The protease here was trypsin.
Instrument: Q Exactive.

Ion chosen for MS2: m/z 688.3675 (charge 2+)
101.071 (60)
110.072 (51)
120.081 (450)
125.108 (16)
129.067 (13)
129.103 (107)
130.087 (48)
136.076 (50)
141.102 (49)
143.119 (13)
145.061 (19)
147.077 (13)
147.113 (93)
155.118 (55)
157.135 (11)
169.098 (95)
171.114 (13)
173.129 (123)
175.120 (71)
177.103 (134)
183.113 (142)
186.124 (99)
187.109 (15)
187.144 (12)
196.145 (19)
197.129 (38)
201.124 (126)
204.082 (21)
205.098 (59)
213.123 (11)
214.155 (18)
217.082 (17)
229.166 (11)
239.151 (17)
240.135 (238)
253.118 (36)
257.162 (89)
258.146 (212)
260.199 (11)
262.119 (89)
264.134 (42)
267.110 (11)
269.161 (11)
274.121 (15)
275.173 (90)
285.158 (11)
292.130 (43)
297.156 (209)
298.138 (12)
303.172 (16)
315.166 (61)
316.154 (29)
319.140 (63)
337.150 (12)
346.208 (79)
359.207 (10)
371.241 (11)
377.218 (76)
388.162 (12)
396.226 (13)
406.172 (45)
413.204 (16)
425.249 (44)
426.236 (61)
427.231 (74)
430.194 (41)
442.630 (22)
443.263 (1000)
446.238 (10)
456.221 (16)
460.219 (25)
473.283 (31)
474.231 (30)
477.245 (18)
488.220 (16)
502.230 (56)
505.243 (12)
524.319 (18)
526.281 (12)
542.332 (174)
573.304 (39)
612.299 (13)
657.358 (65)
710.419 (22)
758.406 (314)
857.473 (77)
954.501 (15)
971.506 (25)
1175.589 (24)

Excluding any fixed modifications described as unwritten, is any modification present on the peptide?
No.

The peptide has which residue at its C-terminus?
Lysine (K)

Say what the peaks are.
147.113 y1, 275.173 y2, 346.208 y3, 443.263 y4, 542.332 y5, 657.358 y6, 758.406 y7, 857.473 y8, 201.124 b2, 258.146 b3, 129.103 y1-H2O, 130.087 y1-NH3, 257.162 y2-H2O, 425.249 y4-H2O, 426.236 y4-NH3, 954.501 y9-NH3, 183.113 b2-H2O, 240.135 b3-H2O, 502.230 b5-NH3, 173.129 a2, 141.102 internal PA-CO, 145.061 internal SG, 169.098 internal PA, 177.103 internal GF-CO, 197.129 internal VP, 205.098 internal GF, 217.082 internal TD, 262.119 internal FN, 274.121 internal SGF-H2O, 292.130 internal SGF, 297.156 internal PAQ, 298.138 internal VTD-H2O, 315.166 internal NVT, 316.154 internal VTD, 319.140 internal GFN, 396.226 internal VPAQ, 406.172 internal SGFN, 413.204 internal TDVP, 430.194 internal NVTD, 101.071 immonium Q, 120.081 immonium F

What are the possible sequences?
LSGFNVTDVPAQK
Est. probability: 99%

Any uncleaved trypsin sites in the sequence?
No, none.